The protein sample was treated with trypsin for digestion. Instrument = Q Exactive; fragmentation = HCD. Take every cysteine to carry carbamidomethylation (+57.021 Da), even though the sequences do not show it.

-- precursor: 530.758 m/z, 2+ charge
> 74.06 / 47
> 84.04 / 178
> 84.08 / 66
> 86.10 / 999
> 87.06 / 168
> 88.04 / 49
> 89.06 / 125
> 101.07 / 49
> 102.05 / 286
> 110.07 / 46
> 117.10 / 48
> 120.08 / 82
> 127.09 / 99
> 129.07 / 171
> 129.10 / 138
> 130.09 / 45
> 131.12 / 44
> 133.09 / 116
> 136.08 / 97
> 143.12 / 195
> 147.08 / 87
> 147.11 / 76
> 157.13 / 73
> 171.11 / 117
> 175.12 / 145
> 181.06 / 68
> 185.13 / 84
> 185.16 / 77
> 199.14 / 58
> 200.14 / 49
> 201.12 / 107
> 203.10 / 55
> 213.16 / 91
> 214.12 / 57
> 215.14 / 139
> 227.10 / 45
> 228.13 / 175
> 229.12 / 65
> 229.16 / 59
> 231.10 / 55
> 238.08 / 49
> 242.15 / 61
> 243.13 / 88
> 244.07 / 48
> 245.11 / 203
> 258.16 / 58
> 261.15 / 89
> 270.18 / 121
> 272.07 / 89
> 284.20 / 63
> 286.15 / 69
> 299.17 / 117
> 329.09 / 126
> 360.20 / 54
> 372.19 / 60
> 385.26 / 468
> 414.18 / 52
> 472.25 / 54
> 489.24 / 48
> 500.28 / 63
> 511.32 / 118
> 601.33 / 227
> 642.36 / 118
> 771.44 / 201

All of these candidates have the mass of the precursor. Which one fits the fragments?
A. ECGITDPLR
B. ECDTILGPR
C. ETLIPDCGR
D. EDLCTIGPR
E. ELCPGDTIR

Selected: A, ECGITDPLR. Matched b and y ion counts: 5 for A, 2 for B, 2 for C, 1 for D and 2 for E.

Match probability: 99%
Interpreted peaks: imm T 74.06; imm E-H2O 84.04; imm L/I 86.10; imm D 88.04; a1 102.05; y1 175.12; b2-H2O 272.07; b3-H2O 329.09; y3 385.26; y4 500.28; y5 601.33; y7 771.44